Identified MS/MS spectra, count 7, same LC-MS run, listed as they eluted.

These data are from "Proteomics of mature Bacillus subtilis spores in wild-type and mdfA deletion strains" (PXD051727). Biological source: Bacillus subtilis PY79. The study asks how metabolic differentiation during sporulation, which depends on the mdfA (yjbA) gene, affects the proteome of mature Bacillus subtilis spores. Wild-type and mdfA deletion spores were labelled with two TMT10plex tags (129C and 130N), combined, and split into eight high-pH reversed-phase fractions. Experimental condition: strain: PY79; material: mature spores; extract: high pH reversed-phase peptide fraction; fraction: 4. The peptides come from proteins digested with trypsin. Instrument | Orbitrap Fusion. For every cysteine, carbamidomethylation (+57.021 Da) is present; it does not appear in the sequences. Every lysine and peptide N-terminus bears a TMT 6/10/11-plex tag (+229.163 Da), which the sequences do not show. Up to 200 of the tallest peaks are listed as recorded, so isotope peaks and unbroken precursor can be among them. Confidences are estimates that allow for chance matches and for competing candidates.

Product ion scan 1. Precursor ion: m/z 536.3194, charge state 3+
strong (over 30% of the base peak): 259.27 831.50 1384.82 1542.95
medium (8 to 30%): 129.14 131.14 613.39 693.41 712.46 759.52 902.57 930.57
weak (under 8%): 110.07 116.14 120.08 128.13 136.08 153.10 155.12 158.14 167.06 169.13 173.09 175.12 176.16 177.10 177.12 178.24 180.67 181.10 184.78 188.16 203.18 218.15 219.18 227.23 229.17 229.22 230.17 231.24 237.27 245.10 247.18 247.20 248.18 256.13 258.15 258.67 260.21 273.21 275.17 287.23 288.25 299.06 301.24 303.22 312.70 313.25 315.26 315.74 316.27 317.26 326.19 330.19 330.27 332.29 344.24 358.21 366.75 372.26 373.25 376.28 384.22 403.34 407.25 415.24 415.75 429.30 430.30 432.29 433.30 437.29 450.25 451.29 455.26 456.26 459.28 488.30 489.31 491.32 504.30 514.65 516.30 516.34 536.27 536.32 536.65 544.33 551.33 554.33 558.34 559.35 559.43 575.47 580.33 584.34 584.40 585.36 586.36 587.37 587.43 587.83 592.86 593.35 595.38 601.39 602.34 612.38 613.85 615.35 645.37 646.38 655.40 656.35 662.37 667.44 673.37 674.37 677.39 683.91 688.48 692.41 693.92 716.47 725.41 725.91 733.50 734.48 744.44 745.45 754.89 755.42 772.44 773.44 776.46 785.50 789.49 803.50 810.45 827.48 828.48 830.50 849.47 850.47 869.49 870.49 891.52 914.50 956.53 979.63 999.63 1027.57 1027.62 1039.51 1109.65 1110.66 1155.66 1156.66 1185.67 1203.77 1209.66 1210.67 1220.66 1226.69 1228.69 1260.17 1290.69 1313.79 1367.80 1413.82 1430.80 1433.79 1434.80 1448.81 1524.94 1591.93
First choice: KEDVPM[Oxidation]GK
Confidence: 0.99
Mods: oxidation on M6; Residues the ladder does not order: none
Peak assignments:
mz,ion
128.13,reporter ion
129.14,reporter ion
131.14,reporter ion
230.17,tag ion
376.28,y1
407.25,b3-H2O(2+)
433.30,y2
516.34,y3-CH4SO
536.32,prec(3+)
536.65,prec(3+) iso1
559.43,a1
580.33,y3
587.43,b1
587.83,b6(2+)
613.39,y4-CH4SO
677.39,y4
688.48,a2
712.46,y5-CH4SO
716.47,b2
776.46,y5
803.50,a3
827.48,y6-CH4SO
828.48,y6-CH4SO iso1
831.50,b3
902.57,a4
930.57,b4
956.53,y7-CH4SO
999.63,a5
1027.62,b5
1110.66,b6-CH4SO

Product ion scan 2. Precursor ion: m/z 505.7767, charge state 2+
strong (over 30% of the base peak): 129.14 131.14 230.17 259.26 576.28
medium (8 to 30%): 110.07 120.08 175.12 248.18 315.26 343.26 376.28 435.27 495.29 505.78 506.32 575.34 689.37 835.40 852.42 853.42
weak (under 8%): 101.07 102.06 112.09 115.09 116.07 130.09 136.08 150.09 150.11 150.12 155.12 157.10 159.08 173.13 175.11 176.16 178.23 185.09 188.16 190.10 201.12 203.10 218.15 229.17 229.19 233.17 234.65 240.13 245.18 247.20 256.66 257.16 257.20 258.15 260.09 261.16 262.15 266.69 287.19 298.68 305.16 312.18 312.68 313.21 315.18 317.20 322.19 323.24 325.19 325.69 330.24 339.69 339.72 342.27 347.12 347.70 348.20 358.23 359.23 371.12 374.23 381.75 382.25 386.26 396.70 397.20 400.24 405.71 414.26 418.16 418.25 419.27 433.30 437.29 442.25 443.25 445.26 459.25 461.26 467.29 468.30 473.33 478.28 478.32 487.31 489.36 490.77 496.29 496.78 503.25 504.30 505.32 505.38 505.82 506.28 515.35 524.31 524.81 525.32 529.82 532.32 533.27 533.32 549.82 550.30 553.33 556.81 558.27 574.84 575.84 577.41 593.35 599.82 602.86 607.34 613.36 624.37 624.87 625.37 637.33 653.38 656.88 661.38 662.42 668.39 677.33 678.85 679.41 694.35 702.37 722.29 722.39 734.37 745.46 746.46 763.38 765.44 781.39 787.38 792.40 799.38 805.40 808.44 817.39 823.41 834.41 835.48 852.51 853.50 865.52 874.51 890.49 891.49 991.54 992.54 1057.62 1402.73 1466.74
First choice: SGSDLFR
Confidence: 0.99
Mods: only the fixed ones; Residues the ladder does not order: none
Peak assignments:
mz,ion
112.09,immonium R-NH3
120.08,immonium F
129.14,reporter ion
131.14,reporter ion
175.12,y1
230.17,tag ion
260.09,int(GSD)
305.16,y2-NH3
317.20,b1
322.19,y2
374.23,b2
418.25,y3-NH3
435.27,y3
443.25,b3-H2O
461.26,b3
496.78,prec-H2O(2+)
505.78,prec(2+)
506.28,prec(2+) iso1
533.27,y4-NH3
550.30,y4
558.27,b4-H2O
576.28,b4
637.33,y5
661.38,a5
677.33,y6-NH3
689.37,b5
694.35,y6

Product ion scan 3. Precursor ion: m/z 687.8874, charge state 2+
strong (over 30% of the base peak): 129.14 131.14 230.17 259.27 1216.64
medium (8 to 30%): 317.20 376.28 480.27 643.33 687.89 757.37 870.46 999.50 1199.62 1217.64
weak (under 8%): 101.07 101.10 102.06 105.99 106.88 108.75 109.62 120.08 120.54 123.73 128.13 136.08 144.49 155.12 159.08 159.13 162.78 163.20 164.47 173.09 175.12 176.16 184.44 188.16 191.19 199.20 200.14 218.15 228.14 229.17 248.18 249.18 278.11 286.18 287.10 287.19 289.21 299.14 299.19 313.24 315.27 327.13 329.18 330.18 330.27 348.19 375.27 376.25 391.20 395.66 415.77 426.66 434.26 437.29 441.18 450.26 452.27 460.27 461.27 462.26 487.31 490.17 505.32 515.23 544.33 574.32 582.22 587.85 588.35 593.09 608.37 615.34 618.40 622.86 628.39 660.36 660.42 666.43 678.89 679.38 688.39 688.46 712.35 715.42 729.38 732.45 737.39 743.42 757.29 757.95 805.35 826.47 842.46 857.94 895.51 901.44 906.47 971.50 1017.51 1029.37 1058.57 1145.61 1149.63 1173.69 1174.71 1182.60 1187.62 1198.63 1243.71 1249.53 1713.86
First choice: SYYNLEK
Confidence: 0.99
Mods: only the fixed ones; Residues the ladder does not order: none
Peak assignments:
mz,ion
102.06,immonium E
128.13,reporter ion
129.14,reporter ion
131.14,reporter ion
136.08,immonium Y
230.17,tag ion
289.21,a1
317.20,b1
376.28,y1
391.20,int(YNL)
441.18,int(YYN)
452.27,a2
462.26,b2-H2O
480.27,b2
487.31,y2-H2O
505.32,y2
615.34,a3
618.40,y3
643.33,b3
678.89,prec-H2O(2+)
679.38,prec-NH3(2+)
687.89,prec(2+)
688.39,prec(2+) iso1
715.42,y4-NH3
729.38,a4
732.45,y4
757.37,b4
842.46,a5
870.46,b5
895.51,y5
971.50,a6
999.50,b6
1058.57,y6

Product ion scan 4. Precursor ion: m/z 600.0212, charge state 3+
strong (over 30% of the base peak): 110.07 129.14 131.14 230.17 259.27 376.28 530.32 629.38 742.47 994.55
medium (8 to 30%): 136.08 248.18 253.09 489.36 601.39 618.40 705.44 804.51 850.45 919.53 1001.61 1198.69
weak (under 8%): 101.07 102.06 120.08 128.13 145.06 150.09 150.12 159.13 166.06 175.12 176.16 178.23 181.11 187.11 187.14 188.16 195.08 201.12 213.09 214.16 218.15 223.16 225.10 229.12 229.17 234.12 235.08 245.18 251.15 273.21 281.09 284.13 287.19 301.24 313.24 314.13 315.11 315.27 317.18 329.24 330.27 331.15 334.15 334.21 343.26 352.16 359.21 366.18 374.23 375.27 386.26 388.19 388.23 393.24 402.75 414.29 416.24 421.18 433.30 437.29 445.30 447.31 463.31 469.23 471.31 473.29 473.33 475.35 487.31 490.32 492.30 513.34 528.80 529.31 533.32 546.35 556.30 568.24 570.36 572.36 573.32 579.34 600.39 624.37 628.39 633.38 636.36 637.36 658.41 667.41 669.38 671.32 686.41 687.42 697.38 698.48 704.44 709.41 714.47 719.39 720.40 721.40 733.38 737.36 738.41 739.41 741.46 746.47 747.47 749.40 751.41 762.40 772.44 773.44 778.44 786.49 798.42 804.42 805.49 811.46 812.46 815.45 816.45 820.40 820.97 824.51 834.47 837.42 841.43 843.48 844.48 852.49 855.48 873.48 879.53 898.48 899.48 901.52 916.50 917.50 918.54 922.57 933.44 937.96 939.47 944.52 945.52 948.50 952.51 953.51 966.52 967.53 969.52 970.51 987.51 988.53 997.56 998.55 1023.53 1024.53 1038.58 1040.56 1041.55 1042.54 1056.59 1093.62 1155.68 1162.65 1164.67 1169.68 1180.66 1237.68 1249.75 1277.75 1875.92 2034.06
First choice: GSVGVIHDVSEIK
Confidence: 0.99
Mods: only the fixed ones; Residues the ladder does not order: none
Peak assignments:
mz,ion
102.06,immonium E
110.07,immonium H
128.13,reporter ion
129.14,reporter ion
131.14,reporter ion
187.11,int(SV)
223.16,int(IH-CO)
225.10,int(HD-CO)
230.17,tag ion
245.18,y2(2+)
251.15,int(IH)
253.09,int(HD)
287.19,b1
352.16,int(HDV)
366.18,int(IHD)
374.23,b2
376.28,y1
445.30,a3
473.29,b3
489.36,y2
528.80,y7(2+)
530.32,b4
600.39,y3-H2O
601.39,a5
618.40,y3
629.38,b5
687.42,y4-H2O
705.44,y4
714.47,a6
742.47,b6
786.49,y5-H2O
804.51,y5
879.53,b7
901.52,y6-H2O
919.53,y6
994.55,b8
1038.58,y7-H2O
1056.59,y7
1093.62,b9
1162.65,b10-H2O
1169.68,y8
1180.66,b10

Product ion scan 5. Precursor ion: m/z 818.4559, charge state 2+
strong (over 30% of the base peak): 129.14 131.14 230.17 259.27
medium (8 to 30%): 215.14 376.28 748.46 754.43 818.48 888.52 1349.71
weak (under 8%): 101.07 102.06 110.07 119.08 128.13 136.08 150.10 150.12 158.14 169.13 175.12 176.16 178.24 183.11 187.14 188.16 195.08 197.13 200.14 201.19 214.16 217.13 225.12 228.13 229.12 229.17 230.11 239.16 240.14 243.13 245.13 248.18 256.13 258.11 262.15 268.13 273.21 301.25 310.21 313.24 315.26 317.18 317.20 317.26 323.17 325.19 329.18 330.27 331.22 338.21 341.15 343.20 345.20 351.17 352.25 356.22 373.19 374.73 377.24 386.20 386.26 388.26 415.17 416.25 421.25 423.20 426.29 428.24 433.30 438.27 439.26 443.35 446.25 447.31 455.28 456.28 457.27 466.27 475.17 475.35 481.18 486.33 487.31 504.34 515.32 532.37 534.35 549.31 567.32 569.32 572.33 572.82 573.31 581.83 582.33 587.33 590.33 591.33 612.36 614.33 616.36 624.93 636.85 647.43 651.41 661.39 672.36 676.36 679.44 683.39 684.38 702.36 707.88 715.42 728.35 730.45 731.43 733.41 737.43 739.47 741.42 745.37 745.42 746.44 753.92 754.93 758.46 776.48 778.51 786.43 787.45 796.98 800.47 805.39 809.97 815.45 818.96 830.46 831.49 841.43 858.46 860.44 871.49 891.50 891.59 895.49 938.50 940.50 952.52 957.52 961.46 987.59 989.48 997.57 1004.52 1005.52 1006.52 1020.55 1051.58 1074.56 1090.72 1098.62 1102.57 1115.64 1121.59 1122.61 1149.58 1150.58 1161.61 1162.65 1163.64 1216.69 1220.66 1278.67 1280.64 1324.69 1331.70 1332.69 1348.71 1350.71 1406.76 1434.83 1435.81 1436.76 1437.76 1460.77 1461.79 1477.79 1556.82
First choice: WVTEDELSAK
Confidence: 0.90
Mods: only the fixed ones; Residues the ladder does not order: none
Peak assignments:
mz,ion
102.06,immonium E
128.13,reporter ion
129.14,reporter ion
131.14,reporter ion
230.17,tag ion
376.28,y1
388.26,a1
416.25,b1
447.31,y2
515.32,b2
534.35,y3
647.43,y4
758.46,y5-H2O
776.48,y5
860.44,b5
891.50,y6
989.48,b6
1020.55,y7
1102.57,b7
1121.59,y8
1220.66,y9

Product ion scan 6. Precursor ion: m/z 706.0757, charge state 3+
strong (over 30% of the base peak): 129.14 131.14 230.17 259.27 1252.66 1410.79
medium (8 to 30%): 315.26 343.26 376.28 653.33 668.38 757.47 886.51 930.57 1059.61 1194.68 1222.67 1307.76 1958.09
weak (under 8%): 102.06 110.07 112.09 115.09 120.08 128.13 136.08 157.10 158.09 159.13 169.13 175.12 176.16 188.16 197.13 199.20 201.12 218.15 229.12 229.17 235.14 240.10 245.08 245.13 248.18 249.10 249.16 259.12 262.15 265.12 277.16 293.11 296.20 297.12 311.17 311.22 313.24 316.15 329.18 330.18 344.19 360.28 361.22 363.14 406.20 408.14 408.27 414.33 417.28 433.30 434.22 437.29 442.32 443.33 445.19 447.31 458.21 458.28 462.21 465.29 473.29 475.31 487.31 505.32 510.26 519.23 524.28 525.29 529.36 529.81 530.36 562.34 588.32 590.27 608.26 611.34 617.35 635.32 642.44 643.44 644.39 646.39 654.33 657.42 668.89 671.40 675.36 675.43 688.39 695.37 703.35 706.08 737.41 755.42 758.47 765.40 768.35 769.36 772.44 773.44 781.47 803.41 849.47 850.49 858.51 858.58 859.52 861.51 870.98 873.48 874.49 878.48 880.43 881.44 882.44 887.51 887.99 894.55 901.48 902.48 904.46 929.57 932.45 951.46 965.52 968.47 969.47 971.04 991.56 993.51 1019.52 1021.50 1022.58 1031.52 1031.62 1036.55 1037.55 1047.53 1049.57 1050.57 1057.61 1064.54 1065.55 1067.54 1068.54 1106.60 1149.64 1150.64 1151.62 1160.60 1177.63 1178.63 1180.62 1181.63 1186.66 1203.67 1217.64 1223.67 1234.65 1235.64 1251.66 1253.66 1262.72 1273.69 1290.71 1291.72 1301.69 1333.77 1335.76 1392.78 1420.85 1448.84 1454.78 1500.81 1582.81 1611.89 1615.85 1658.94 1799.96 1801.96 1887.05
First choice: LDKDEYLIYEK
Confidence: 0.99
Mods: only the fixed ones; Residues the ladder does not order: none
Peak assignments:
mz,ion
102.06,immonium E
128.13,reporter ion
129.14,reporter ion
131.14,reporter ion
136.08,immonium Y
230.17,tag ion
315.26,a1
343.26,b1
376.28,y1
406.20,int(EYL)
408.14,int(DEY)
408.27,b3(2+)
458.28,b2
487.31,y2-H2O
505.32,y2
588.32,int(DKD)
668.38,y3
706.08,prec(3+)
765.40,int(KDEY)
781.47,y4
870.98,b10(2+)
878.48,y10-H2O(2+)
894.55,y5
930.57,b4
1031.62,a5
1057.61,y6
1059.61,b5
1186.66,y7
1194.68,a6
1222.67,b6
1223.67,b6 iso1
1301.69,y8
1307.76,a7
1335.76,b7
1420.85,a8
1448.84,b8
1611.89,b9
1658.94,y9
Apparently also in the isolation window: LVSLDEYVSR, charge 2, m/z 705.39; its peaks: y1 175.12, y2 262.15, y3 361.22, b2 442.32, y4 524.28, b3 529.36, b4 642.44, y5 653.33, b5 757.47, y6 768.35, y7 881.44, b6 886.51, y8 968.47, b7 1049.57, y9 1067.54

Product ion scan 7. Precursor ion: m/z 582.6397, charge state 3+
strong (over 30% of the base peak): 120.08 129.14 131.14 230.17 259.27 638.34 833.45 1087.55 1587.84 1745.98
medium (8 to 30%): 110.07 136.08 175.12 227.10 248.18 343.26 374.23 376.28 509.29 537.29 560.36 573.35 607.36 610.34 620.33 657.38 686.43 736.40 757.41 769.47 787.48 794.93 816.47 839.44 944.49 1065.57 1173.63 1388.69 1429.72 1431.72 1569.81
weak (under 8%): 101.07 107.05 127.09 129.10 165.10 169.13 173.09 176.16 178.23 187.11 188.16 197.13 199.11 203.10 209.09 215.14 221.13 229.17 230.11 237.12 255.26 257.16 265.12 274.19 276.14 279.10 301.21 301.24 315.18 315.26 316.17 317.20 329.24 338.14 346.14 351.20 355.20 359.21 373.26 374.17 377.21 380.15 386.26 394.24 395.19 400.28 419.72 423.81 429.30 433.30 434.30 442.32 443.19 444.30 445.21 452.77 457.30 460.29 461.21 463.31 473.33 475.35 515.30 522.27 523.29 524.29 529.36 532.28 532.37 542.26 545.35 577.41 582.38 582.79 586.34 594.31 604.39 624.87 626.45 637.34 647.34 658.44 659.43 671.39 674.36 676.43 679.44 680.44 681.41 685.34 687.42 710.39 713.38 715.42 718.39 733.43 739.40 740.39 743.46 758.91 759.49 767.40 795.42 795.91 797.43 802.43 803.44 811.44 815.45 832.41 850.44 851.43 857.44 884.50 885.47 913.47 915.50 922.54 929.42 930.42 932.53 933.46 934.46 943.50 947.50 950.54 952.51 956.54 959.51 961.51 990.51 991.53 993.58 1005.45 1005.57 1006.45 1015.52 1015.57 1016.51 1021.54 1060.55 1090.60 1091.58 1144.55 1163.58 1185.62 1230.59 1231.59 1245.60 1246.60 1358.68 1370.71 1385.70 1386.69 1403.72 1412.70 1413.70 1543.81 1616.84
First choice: SGYTFQPEFSVVR
Confidence: 0.99
Mods: only the fixed ones; Residues the ladder does not order: none
Peak assignments:
mz,ion
101.07,immonium Q
120.08,immonium F
129.14,reporter ion
131.14,reporter ion
136.08,immonium Y
175.12,y1
230.17,tag ion
257.16,y2-NH3
274.19,y2
317.20,b1
373.26,y3
374.17,int(PEF)
374.23,b2
460.29,y4
461.21,int(PEFS)
509.29,a3
537.29,b3
607.36,y5
610.34,a4
620.33,b4-H2O
638.34,b4
718.39,y6-H2O
736.40,y6
767.40,b5-H2O
815.45,y7-H2O
833.45,y7
885.47,a6
913.47,b6
943.50,y8-H2O
944.49,y8-NH3
961.51,y8
1412.70,y12-NH3
1413.70,y12-NH3 iso1
1429.72,y12
Apparently also in the isolation window: VSEEQLFYLM[Oxidation]SR, charge 3, m/z 582.97; its peaks: y4 522.27, b4 674.36, y5 685.34, y6 832.41, b6 915.50